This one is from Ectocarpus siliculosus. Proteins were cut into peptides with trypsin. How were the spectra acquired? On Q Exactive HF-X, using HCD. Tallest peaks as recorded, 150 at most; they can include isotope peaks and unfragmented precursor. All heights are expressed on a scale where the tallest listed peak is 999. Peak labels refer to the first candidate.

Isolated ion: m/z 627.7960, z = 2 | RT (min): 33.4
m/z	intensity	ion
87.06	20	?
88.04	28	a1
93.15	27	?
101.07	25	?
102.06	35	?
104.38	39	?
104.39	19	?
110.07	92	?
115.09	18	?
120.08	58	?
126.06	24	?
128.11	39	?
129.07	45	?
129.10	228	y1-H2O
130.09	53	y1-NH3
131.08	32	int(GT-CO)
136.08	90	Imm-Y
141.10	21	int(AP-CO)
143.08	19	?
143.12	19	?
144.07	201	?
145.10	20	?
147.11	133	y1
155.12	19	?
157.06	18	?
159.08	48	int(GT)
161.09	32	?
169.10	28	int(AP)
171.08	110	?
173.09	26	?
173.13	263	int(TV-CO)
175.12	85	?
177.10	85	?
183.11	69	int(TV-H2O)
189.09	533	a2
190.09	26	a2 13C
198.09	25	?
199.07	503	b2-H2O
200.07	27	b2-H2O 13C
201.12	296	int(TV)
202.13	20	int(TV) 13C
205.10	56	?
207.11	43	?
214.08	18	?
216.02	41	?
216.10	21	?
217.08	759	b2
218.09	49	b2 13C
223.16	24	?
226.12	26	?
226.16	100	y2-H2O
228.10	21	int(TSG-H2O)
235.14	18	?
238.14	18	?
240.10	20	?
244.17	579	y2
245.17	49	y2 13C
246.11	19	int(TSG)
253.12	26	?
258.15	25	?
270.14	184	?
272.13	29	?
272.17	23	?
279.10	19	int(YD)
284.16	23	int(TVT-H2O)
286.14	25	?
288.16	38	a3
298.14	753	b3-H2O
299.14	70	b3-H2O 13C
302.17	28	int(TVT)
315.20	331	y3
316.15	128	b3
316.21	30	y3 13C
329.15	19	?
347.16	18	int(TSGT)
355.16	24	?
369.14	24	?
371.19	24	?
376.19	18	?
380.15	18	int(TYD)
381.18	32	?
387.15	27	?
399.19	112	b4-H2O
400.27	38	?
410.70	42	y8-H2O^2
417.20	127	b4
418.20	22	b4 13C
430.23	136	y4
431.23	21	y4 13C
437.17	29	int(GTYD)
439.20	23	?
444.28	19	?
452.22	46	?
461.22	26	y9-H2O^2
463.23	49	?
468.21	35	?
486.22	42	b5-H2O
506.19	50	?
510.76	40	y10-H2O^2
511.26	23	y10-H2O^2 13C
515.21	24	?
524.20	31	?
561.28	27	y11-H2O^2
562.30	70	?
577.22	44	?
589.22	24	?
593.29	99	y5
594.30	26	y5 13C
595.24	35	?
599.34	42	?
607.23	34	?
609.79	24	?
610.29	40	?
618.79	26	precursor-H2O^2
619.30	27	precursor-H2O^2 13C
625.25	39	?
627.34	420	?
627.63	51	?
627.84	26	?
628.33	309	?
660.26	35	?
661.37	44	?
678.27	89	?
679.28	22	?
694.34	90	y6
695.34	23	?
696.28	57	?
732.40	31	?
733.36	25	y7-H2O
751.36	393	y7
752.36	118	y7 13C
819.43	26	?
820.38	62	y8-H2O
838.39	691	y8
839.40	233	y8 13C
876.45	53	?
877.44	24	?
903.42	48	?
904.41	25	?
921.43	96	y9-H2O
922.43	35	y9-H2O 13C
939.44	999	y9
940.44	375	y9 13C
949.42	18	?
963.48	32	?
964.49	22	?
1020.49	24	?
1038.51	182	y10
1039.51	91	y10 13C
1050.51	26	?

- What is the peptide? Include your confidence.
  DTVTSGTYDAPK 99%

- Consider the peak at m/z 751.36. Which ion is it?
  It is y7 at m/z 751.36: the last 7 residues (GTYDAPK), charge 1+.

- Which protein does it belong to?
  Similar to Uncharacterized protein conserved in bacteria with a cystatin-like fold (Esi_0027_0133, D7FUF9), residues 185 to 196; number of other genes with the same peptide: 1.